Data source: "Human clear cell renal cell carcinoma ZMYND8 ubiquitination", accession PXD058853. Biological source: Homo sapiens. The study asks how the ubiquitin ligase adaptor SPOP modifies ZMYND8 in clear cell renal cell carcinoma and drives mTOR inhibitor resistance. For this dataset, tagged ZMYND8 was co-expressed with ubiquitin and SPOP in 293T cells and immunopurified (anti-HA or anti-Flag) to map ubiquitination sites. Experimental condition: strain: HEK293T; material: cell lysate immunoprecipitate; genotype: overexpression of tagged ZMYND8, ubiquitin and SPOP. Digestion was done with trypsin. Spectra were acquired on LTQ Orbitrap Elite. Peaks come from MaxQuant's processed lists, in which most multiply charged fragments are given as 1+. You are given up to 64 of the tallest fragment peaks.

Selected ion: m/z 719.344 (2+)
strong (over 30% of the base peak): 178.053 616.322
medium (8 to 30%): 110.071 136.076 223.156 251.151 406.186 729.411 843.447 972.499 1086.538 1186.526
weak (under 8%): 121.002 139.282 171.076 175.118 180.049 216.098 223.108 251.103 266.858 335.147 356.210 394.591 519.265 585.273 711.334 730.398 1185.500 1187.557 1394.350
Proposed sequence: YSTNENLPLAC(+57.02)R
Estimated probability: 99%
PTMs: carbamidomethylation on C11; Theoretical neutral mass: 1436.6718 Da; Cleavages seen: 10 of 11; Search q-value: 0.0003; Protein match: Putative ATP-dependent RNA helicase DHX57 (DHX57, Q6P158); Species: Homo sapiens; Order not fixed by the main ion series: Y1-S2
Peak labels:
y5 616.322
y7 843.447
imm Y 136.076
y9 1086.538
y6 729.411
y8 972.499
y3 406.186
y2 335.147
int(TN) 216.098
b2 251.103
y4 519.265
a2 223.108
y1 175.118